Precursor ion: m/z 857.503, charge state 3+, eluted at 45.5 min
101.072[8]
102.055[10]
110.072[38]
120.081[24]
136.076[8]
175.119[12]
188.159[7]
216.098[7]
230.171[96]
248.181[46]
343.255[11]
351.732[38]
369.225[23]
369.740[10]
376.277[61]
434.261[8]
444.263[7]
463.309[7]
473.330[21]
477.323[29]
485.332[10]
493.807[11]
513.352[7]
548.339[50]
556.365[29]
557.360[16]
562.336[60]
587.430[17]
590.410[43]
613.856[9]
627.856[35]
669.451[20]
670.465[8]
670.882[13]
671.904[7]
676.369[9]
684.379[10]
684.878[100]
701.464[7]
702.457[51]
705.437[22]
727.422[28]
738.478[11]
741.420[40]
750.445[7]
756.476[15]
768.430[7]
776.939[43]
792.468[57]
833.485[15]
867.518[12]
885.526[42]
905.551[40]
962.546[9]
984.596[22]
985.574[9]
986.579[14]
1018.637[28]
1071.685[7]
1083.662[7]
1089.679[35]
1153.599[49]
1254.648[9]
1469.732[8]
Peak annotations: [(376.277, "y(1)"), (477.323, "y(2)"), (590.410, "y(3)"), (705.437, "y(4)"), (792.468, "y(5)"), (905.551, "y(6)"), (1018.637, "y(7)"), (1089.679, "y(8)"), (587.430, "b(1)"), (702.457, "b(2)"), (351.732, "b(2)^2+"), (493.807, "b(6)^2+"), (562.336, "b(7)^2+"), (627.856, "b(8)^2+"), (684.878, "b(9)^2+"), (741.420, "b(10)^2+"), (776.939, "b(11)^2+"), (833.485, "b(12)^2+"), (676.369, "b(9)-NH3^2+"), (768.430, "b(11)-NH3^2+"), (110.072, "imm(H)"), (230.171, "cleaved tag")]
Ranked matches:
  [TMT6plex]-K[TMT6plex]N[Deamidated]GGLGHMNIALLSDLTK[TMT6plex] (confident)
Mods: a TMT 6/10/11-plex tag on the N-terminus, a TMT 6/10/11-plex tag on K1, deamidation on N2 and a TMT 6/10/11-plex tag on K18; Calculated mass: 2569.4870 Da; Bonds covered: 14 of 17; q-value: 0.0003; Taxon: Homo sapiens

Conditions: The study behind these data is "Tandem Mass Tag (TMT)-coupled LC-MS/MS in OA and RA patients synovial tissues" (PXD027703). The analysed material came from Homo sapiens. Experimental condition: run type: fraction series; material: synovial tissue; mixed groups: rheumatoid arthritis pools and osteoarthritis pools; extract: high pH reversed-phase peptide fraction. Digest: trypsin. Mass spectrometer: Q Exactive. Fragmentation method: HCD.